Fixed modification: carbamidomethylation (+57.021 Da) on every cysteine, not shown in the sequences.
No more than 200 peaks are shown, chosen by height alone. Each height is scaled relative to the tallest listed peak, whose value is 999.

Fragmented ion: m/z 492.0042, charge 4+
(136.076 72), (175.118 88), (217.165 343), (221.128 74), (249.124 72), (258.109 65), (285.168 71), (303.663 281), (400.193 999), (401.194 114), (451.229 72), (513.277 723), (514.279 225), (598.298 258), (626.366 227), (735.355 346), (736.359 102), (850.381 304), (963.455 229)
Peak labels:
175.118: y1+ +R
451.229: y3+ +FE
598.298: y4+ +F
735.355: y5+ +H
850.381: y6+ +D
285.168: b2+ +RQ
400.193: b3+ +D
513.277: b4+ +I
626.366: b5+ +I
221.128: internal TF-CO
249.124: internal TF
401.194: b3+ M+1
514.279: b4+ M+1
736.359: y5+ M+1
Leading candidate: RQDIIQTFLDHFFER
Posterior probability: 0.99
Chemical formula: C90H133N25O25
Calculated mass: 1963.9904 Da
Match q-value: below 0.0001
Protein match: DNA mismatch repair protein MutS (mutS, Q8DRW8)
Location: 308-322
Measured neutral mass: 1963.988 Da
Order not shown by the fragments: R1-Q2, Q6-L9, F13-E14

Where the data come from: Source species: Streptococcus mutans serotype C. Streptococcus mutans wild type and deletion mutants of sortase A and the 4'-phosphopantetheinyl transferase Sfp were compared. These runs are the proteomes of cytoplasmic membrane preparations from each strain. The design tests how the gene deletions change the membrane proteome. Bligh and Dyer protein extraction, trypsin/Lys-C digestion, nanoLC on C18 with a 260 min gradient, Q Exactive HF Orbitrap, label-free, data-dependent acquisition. Experimental condition: material: cytoplasmic membrane; medium: Terleckyj defined medium; genotype: wild type. The protease used was trypsin. Mass spectrometer: Q Exactive HF.